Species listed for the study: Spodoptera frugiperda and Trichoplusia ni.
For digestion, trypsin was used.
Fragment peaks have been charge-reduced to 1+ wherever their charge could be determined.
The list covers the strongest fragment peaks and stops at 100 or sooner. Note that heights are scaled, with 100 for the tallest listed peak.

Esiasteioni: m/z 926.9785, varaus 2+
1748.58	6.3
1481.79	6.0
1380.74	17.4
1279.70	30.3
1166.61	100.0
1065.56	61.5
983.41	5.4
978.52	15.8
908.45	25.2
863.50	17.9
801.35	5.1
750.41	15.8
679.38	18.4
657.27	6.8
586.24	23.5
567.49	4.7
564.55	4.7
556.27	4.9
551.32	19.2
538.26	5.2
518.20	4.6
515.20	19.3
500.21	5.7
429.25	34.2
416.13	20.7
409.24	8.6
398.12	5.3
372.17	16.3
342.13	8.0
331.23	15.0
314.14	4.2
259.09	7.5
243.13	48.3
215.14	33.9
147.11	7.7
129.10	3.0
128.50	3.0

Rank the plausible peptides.
LEETTLTSDLAQGYALK (0.99)

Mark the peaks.
1166.61 y11 | 1065.56 y10 | 243.13 b2 | 215.14 a2 | 1279.70 y12 | 551.32 y5 | 679.38 y6 | 863.50 y8 | 1380.74 y13 | 372.17 b3 | 978.52 y9 | 750.41 y7 | 331.23 y3 | 147.11 y1 | 259.09 internal EE | 1481.79 y14 | 556.27 b5-18 | 129.10 y1-18

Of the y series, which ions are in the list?
y1, y3, y5, y6, y7, y8, y9, y10, y11, y12, y13 and y14.

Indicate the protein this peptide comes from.
Protein purity of essence isoform X1 (LOC118262946, A0A9R0DUV4, Spodoptera frugiperda), residues 4312 to 4328; number of other genes with the same peptide: 2.

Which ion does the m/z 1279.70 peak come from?
Identity of m/z 1279.70: y12 - the last 12 residues (LTSDLAQGYALK), charge 1+.

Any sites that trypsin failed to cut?
None present.